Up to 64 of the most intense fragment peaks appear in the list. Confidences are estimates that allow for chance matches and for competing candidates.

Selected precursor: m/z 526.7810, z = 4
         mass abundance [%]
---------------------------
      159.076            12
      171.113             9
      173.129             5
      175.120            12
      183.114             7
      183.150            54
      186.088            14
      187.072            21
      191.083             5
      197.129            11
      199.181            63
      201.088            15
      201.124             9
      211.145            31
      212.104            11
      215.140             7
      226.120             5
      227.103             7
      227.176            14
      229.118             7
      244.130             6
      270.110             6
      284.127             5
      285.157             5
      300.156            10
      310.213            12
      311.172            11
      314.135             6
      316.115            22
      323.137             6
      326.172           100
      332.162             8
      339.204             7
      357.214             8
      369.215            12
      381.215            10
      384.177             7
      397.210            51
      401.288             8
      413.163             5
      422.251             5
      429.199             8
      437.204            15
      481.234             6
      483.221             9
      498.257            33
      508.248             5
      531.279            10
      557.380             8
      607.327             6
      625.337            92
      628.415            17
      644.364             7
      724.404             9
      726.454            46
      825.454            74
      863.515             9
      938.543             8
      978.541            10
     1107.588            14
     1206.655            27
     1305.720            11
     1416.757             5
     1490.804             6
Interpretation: AAGTEAIGQVVEDHPLDLLR (90%)
PTMs: none; Formula: C91H150N26O31; Monoisotopic mass: 2103.0960 Da; Precursor mass error: -0.5 ppm; Bonds covered: 9 of 19; From protein: Indole-3-glycerol phosphate synthase (SRIMR7_08615, A0ABY3YXV2); Organism: Streptomyces rimosus; Neutral mass: 2103.095 Da; Order not fixed by the main ion series: A1-I7, G8-Q9, P15-D17
Peaks accounted for: y1 175.120, y3 401.288, b6-H2O 483.221, y11-H2O++ 644.364, y6 726.454, y7 863.515, y8 978.541, y9 1107.588, y10 1206.655, y11 1305.720, y12-NH3 1416.757, y13 1490.804

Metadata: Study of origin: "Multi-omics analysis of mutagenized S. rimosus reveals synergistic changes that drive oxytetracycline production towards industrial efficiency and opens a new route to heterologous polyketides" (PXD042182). Source organism: Streptomyces rimosus subsp. rimosus. Experimental condition: material: cells. Protein cleavage by trypsin. Instrument of acquisition: Q Exactive HF. These are deconvoluted peaks, so an ion of higher charge, the precursor included, can appear at its 1+ m/z.